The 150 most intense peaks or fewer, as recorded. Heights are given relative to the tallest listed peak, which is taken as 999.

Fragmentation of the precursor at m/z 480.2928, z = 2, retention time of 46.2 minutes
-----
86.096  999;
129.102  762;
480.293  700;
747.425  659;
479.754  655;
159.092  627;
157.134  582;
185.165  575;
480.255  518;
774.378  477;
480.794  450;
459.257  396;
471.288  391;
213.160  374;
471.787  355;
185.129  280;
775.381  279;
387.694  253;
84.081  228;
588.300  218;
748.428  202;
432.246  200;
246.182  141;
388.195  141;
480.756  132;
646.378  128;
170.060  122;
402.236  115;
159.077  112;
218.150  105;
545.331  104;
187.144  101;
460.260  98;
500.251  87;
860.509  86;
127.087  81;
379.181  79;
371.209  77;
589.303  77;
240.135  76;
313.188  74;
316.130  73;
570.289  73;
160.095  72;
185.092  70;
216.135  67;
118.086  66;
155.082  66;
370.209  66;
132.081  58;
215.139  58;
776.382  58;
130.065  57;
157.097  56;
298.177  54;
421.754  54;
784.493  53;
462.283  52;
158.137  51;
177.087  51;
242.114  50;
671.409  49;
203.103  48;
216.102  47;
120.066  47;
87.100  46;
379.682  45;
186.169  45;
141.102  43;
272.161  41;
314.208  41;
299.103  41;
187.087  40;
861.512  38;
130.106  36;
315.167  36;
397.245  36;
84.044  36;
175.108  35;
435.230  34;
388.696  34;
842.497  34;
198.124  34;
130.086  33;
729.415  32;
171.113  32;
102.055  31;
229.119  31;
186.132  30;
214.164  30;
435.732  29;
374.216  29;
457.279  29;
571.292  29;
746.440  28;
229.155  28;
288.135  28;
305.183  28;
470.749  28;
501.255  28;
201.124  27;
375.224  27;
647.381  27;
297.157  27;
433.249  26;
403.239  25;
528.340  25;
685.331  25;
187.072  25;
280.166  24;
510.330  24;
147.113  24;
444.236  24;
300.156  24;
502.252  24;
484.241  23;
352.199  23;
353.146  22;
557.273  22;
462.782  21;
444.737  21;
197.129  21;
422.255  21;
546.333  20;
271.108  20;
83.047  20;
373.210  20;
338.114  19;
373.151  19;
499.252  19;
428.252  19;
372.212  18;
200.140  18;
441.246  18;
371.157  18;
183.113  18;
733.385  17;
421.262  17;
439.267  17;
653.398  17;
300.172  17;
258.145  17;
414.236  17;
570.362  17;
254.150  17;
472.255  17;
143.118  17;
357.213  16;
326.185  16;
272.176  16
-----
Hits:
- VLTTIGEKV (prob. 99%)
Precursor error: +1.2 ppm
Bond coverage: 8 of 8
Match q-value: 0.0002
Protein match: T-complex protein 11-like protein 1 (TCP11L1, Q9NUJ3)
Organism: Homo sapiens
Precursor neutral mass: 958.571 Da
Fragment annotation:
Imm-E-H2O: 84.044
Imm-K-NH3: 84.081
Imm-L/I: 86.096
Imm-L/I M+1: 87.100
Imm-E: 102.055
y(1): 118.086
a(2): 185.165
a(2) M+1: 186.169
b(2): 213.160
b(2) M+1: 214.164
y(2)-NH3: 229.155
y(2): 246.182
TIG-H2O internal: 254.150
TIG internal: 272.161
GEK-H2O internal: 297.157
IGE internal: 300.156
b(3): 314.208
GEK internal: 315.167
y(3)-H2O: 357.213
TTIG internal: 373.210
y(7)++: 374.216
y(3): 375.224
b(4)-H2O: 397.245
y(4)-H2O: 414.236
b(8)++: 421.754
b(8)++ M+1: 422.255
IGEK internal: 428.252
y(4): 432.246
y(4) M+1: 433.249
p-H2O++: 471.288
p-H2O++ M+1: 471.787
p++: 480.293
p++ M+1: 480.794
b(5)-H2O: 510.330
b(5): 528.340
y(5): 545.331
y(5) M+1: 546.333
y(6): 646.378
y(6) M+1: 647.381
y(7)-H2O: 729.415
y(7): 747.425
y(7) M+1: 748.428
b(8): 842.497
y(8): 860.509
y(8) M+1: 861.512
Likely co-fragmented peptide: ALWEGPSKA, charge 2, m/z 479.75; its peaks: b(2) 185.129, y(2) 218.150, y(3) 305.183, b(3) 371.209, y(4) 402.236, y(5) 459.257, b(4) 500.251, b(5) 557.273, y(6) 588.300, y(7) 774.378

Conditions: This sample is of Homo sapiens origin. Recorded for this sample: run type: fraction series; strain: SK-N-MC expressing HLA-A*02:01; material: cells; health: Ewing sarcoma; treatment: interferon gamma; dose: 100 IU/mL; time: 24 h; extract: HLA class I peptides (bb7.2 immunoprecipitation); fraction: 6. There was no protease digestion in this experiment. Peptides were fragmented with HCD and the spectra were recorded on Orbitrap Fusion.